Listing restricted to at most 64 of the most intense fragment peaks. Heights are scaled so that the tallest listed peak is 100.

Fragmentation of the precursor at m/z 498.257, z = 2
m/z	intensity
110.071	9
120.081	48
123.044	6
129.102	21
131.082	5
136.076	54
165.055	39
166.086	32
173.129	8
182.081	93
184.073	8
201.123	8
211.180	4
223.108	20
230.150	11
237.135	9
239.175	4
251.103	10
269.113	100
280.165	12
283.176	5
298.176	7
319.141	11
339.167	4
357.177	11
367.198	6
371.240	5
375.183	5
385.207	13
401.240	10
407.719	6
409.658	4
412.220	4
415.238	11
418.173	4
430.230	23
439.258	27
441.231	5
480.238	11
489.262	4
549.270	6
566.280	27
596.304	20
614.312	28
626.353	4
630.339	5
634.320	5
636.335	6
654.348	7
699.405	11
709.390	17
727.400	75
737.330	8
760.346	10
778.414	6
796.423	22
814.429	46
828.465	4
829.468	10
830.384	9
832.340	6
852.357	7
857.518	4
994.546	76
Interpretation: TKAEPSISY
Estimated confidence: 0.99
Alternatives: n/a
Monoisotopic mass: 994.4971 Da | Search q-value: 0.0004 | Protein match: G patch domain-containing protein 8 (GPATCH8, Q9UKJ3) | Location: 559-567 | Neutral mass: 994.499 Da | Order not shown by the fragments: T1-K2, A3-E4, P5-S6
Fragment matches: imm. Y 136.076, internal SI-CO 173.129, y1 182.081, internal SI 201.123, b2 230.150, y2-H2O 251.103, y2 269.113, internal PSI-H2O 280.165, b3-H2O 283.176, internal PSI 298.176, internal PSIS 385.207, b8 2+ 407.719, b4-H2O 412.220, b4 430.230, y5 566.280, b6-H2O 596.304, b6 614.312, a7 699.405, b7-H2O 709.390, b7 727.400, b8-H2O 796.423, b8 814.429

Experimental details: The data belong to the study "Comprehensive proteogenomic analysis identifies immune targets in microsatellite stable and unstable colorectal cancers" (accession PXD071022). Sample: Homo sapiens. A protease was not used on the sample before the peptides were measured. Which instrument? Orbitrap Ascend.